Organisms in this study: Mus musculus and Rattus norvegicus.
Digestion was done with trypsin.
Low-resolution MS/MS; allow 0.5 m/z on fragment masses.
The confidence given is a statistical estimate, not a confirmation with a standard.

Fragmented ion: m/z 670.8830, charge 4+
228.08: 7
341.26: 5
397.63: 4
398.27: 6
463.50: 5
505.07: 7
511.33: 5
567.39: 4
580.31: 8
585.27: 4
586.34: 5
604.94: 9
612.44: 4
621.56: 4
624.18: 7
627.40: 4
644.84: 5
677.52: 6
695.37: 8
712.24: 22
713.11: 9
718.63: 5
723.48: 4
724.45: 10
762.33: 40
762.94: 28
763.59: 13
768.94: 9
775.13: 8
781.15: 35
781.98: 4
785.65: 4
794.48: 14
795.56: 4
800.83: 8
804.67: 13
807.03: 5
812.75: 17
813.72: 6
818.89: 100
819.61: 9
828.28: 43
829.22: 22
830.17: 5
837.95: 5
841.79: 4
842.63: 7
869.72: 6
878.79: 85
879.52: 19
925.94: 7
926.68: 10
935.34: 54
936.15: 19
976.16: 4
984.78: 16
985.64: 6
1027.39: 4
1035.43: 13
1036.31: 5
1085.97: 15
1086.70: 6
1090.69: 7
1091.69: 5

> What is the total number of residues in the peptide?
Number of residues: 24.

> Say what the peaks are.
228.08 -> b2 | 341.26 -> b3 | 398.27 -> b4 | 511.33 -> b5 | 604.94 -> y10^2+ | 612.44 -> b6 | 695.37 -> b7-H2O | 712.24 -> y12^2+ | 724.45 -> y19^3+ | 762.33 -> y13^2+ | 781.15 -> y21^3+ | 818.89 -> y22^3+ or y14-H2O^2+ | 828.28 -> y14^2+ | 878.79 -> y15^2+ | 935.34 -> y16^2+ | 984.78 -> y17^2+ | 1035.43 -> y18^2+ | 1085.97 -> y19^2+

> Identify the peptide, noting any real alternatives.
1) [Carbamidomethyl]-VALGITTVLTMTTINTHLRETLPK (strong)

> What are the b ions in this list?
b2, b3, b4, b5 and b6.

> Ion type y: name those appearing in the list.
y10, y12, y13, y14, y15, y16, y17, y18, y19 and y21.

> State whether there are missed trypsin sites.
1, located after R19.

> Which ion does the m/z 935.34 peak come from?
The ion y16^2+ gives the peak at m/z 935.34; it corresponds to the last 16 residues (LTMTTINTHLRETLPK), charge 2+.